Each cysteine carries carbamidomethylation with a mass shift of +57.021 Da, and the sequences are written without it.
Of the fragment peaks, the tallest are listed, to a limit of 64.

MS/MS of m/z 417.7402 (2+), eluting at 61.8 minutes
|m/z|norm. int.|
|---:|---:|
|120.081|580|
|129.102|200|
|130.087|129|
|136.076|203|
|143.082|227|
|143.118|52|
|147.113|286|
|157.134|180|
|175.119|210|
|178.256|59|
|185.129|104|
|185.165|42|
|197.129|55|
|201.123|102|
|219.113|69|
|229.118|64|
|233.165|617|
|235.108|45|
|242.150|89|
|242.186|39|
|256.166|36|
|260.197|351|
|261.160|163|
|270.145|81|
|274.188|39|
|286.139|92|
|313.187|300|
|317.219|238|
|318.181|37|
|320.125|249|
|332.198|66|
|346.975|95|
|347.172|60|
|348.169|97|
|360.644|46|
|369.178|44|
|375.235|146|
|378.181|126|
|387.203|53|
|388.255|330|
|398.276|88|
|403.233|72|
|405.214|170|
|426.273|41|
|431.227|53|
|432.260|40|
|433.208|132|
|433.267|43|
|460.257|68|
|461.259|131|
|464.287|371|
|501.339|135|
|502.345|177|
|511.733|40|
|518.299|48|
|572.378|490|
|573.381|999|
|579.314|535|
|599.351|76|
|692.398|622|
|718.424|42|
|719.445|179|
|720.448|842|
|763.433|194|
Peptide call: AALDGFLK (confident)
Intensity explained: 35%
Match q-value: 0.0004
Measured neutral mass: 833.466 Da
Order not shown by the fragments: G5-F6
Annotated peaks: 120.081 immonium F, 129.102 y1-H2O+, 130.087 y1-NH3+, 143.082 b2+, 147.113 y1+, 242.186 y2-H2O+, 256.166 b3+, 260.197 y2+, 286.139 int LDG, 318.181 int GFL, 320.125 int DGF, 433.208 int LDGF, 464.287 y4+, 579.314 y5+, 692.398 y6+, 763.433 y7+

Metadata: Species sampled: Moorella thermoacetica ATCC 39073. Recorded for this sample: strain: ATCC 39073. Protein digestion was performed with trypsin. Fragment spectra were generated by HCD and measured on Orbitrap Fusion Lumos.